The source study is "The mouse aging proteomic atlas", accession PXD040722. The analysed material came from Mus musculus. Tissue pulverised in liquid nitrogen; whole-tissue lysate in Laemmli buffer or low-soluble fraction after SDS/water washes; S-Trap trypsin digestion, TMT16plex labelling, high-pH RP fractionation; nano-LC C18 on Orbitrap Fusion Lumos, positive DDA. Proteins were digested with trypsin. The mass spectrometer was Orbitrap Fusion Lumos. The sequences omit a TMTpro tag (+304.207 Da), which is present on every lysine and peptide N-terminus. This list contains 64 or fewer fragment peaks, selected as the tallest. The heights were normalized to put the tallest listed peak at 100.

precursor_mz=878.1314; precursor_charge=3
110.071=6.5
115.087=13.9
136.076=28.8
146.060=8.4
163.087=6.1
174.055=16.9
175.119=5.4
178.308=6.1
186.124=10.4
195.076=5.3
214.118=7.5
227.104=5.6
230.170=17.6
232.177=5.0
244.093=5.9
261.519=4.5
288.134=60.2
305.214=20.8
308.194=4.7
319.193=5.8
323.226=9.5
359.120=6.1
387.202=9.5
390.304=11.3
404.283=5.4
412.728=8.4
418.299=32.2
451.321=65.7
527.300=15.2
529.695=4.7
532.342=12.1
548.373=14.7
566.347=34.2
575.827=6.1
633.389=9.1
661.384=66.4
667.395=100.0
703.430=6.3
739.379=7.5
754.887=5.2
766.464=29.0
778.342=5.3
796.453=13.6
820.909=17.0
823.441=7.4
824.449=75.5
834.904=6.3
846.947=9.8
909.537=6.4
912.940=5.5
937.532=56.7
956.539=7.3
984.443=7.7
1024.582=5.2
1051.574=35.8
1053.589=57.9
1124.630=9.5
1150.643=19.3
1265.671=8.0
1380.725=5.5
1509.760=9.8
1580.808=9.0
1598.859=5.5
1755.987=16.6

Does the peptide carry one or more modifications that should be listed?
Yes (oxidation to kynurenine on W13).

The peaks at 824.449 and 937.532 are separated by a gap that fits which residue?
Here the gap is 113.083, a match for leucine or isoleucine (L/I) with its residue mass of 113.084.

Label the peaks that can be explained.
451.321  y1 +K
566.347  y2 +D
667.395  y3 +T
766.464  y4 +V
956.539  y5 +W[Trp->Kynurenin]
1053.589  y6 +P
527.300  y6 2+
1124.630  y7 +A
418.299  b1 +I
532.342  b2 +N
661.384  b3 +E
824.449  b4 +Y
937.532  b5 +I
1051.574  b6 +N
1150.643  b7 +V
1265.671  b8 +D
390.304  a1
633.389  a3
796.453  a4
909.537  a5
186.124  int(NV-CO)
214.118  int(NV)
244.093  int(NE)
288.134  int(PW[Trp->Kynurenin])
359.120  int(DNE)
387.202  int(PW[Trp->Kynurenin]V)
136.076  imm(Y)
305.214  cleaved tag

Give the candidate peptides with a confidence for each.
INEYINVDNEAPW[Trp->Kynurenin]VTDK
Assignment confidence: 0.90
Runners-up: none in contention

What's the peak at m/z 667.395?
Identity of m/z 667.395: y3 - the last 3 residues (TDK), charge 1+.

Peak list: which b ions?
b1, b2, b3, b4, b5, b6, b7 and b8.